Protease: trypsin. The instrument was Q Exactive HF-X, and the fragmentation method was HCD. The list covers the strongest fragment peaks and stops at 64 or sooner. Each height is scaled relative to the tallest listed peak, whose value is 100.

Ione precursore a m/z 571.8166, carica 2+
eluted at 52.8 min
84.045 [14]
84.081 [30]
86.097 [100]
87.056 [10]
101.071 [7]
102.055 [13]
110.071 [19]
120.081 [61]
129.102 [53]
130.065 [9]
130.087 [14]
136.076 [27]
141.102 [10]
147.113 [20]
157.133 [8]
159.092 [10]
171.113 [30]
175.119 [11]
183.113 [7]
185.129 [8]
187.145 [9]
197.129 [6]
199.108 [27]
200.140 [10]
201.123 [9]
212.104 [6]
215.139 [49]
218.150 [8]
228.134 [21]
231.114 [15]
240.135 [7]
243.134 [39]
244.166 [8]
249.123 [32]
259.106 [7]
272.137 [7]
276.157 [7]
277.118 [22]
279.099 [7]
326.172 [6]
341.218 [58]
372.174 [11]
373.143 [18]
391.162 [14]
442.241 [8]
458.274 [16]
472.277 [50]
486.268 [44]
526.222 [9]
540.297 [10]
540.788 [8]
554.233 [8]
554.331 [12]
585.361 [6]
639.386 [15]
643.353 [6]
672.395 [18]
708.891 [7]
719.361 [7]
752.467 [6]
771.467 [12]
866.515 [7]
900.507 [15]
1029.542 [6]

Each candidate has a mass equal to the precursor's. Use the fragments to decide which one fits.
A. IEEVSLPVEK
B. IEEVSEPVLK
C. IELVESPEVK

Select A (IEEVSLPVEK). How many b and y ions does each candidate match? 10 for A, 8 for B and 5 for C.

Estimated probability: 0.99
Fragment matches: {"147.113": "y1", "276.157": "y2", "472.277": "y4", "585.361": "y5", "672.395": "y6", "771.467": "y7", "900.507": "y8", "1029.542": "y9", "243.134": "b2", "372.174": "b3", "129.102": "y1-H2O", "130.087": "y1-NH3", "442.241": "y8-NH3^2", "215.139": "a2", "326.172": "PVE internal", "84.045": "E-H2O immonium", "84.081": "K-NH3 immonium", "86.097": "L/I immonium", "102.055": "E immonium"}